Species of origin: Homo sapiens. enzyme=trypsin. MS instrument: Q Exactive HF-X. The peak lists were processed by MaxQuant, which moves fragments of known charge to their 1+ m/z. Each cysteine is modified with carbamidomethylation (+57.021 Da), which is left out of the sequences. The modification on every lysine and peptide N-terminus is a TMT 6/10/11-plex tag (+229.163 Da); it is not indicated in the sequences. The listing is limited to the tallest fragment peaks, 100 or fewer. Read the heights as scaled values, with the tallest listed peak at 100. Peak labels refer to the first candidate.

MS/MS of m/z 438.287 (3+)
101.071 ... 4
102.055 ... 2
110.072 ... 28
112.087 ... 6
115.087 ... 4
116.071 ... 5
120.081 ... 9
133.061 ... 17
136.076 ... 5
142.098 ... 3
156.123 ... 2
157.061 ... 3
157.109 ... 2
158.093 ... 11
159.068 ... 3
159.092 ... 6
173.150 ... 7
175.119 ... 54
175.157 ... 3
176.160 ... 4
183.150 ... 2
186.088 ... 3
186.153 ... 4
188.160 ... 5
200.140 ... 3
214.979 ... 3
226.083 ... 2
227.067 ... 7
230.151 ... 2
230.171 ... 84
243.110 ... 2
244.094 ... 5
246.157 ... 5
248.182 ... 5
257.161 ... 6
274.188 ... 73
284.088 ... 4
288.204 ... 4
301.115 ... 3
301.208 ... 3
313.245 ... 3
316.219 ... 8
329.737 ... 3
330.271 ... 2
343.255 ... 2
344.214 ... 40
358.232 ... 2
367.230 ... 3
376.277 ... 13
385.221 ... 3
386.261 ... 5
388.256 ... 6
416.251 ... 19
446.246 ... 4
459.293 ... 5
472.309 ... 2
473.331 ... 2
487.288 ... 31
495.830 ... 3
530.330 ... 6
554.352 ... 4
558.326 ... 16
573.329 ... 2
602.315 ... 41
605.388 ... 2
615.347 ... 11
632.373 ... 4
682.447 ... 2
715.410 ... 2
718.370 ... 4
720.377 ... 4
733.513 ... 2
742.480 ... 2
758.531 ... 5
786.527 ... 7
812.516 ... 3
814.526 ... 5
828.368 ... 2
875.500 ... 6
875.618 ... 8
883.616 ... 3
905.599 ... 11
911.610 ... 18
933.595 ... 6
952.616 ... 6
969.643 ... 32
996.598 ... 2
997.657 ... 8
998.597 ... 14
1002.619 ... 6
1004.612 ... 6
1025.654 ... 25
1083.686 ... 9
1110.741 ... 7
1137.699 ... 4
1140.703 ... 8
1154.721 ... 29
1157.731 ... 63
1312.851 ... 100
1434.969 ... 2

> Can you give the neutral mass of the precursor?
By the relation M = (m/z − 1.00728) × 3, M is 1311.839 Da.

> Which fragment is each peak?
112.09,imm(R-NH3)
157.11,y1-H2O
158.09,y1-NH3
175.12,y1
230.17,whole tag
288.20,y2
316.22,a1
344.21,b1
385.22,y3-NH3
554.35,b3
742.48,y4-NH3
883.62,a4
911.61,b4
952.62,y6-NH3
969.64,y6
997.66,a5
1025.65,b5
1312.85,prec

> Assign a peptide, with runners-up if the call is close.
NPLKNLR (secure)

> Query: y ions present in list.
y1, y2 and y6.

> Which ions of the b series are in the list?
b1, b3, b4 and b5.

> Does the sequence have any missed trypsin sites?
After K4; 1 in total.

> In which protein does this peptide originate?
Small subunit processome component 20 homolog (UTP20, O75691), residues 1146 to 1152 (other genes whose proteins hold it: 1).